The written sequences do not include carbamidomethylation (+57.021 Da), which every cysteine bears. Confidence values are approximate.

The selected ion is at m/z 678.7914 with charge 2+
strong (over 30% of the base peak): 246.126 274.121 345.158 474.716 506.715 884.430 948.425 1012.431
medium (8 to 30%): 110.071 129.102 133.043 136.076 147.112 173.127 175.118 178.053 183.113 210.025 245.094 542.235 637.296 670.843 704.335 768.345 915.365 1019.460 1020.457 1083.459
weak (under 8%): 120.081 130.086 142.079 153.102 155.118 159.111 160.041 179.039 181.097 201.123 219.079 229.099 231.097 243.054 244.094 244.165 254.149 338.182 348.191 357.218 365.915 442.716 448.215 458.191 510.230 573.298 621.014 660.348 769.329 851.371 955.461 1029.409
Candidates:
1. CLAPM[Oxidation]MSEVM[Oxidation]R (90%)
2. CLAPM[Oxidation]M[Oxidation]SEVMR (5%)
Modified residues: oxidation on M5 and oxidation on M10; Theoretical neutral mass: 1355.5706 Da; Precursor mass error: -1.7 ppm; Share of listed intensity explained: 65%; Protein: Trifunctional enzyme subunit alpha, mitochondrial (Hadha, Q8BMS1); Protein positions: 550-560; Observed mass: 1355.568 Da; Stretches of unproven order: C1-L2, M5-M6, S7-M10
Identified fragments for the leading candidate:
a1 133.043
y1 175.118
int. MS 219.079
int. PM[Oxidation] 245.094
a2 246.126
b2 274.121
b3 345.158
y7++ 458.191
y8-CH4SO++ 474.716
y8++ 506.715
y9++ 542.235
y5-CH4SO 573.298
y5 637.296
y6-CH4SO 704.335
y7-CH4SO 851.371
y7 915.365
y8-CH4SO 948.425
y8 1012.431
y9-CH4SO 1019.460
y9-CH4SO 13C 1020.457
y9 1083.459

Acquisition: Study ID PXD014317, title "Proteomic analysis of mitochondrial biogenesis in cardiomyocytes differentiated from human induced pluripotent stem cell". Species listed for the study: Homo sapiens and Mus musculus. Experimental condition: material: heart; time: adult (90 days); extract: mitochondria-enriched protein extract. Digestion was done with trypsin. Acquisition was done on Q Exactive.